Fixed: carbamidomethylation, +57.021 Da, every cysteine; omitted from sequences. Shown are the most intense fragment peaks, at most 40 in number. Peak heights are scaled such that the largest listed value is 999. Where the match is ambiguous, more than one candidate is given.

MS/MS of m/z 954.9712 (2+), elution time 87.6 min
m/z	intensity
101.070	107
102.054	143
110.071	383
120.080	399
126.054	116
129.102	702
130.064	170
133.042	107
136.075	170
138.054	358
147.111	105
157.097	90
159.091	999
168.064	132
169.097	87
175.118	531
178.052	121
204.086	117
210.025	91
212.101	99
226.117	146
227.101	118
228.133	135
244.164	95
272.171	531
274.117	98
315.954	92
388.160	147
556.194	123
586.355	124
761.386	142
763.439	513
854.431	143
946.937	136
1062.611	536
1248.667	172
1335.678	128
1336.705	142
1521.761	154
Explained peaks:
175.118 y1 +R
763.439 y7
1062.611 y10 +GNK
1248.667 y11 +W
1521.761 y14 +GES
761.386 y14^2
854.431 y15^2 +W
388.160 b3 +NSW
274.117 internal-SW
102.054 imm E
136.075 imm Y
159.091 imm W
Peptide matches:
#1 NSWGESWGNKGYALLAR (probable, 90%)
PTMs: none | Molecular formula: C86H125N25O25 | Calculated mass: 1907.9278 Da | Cleavages seen: 6 of 16 | From protein: Cathepsin K (Ctsk, P55097) | Residues: 296-312 | Organism: Mus musculus | Measured neutral mass: 1907.928 Da | Order not fixed by the main ion series: N1-S2, G4-S6, G8-K10, G11-A16

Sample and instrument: Source species: Mus musculus. Serial centrifugation of culture supernatant, 100,000 g pellet; NP-40 lysis, DTT/iodoacetamide, two-step trypsin digestion; C18 nanoLC 220 min gradient, Q Exactive data-dependent top15 HCD. Sample conditions: strain: RAW264.7; material: small extracellular vesicles from maturing osteoclasts; treatment: RANKL 100 ng/mL and M-CSF 10 ng/mL; medium: alpha-MEM with 10% FBS; extract: 100,000 g pellet, tryptic digest. The digest was prepared with trypsin. Measurements were performed with Q Exactive as the instrument.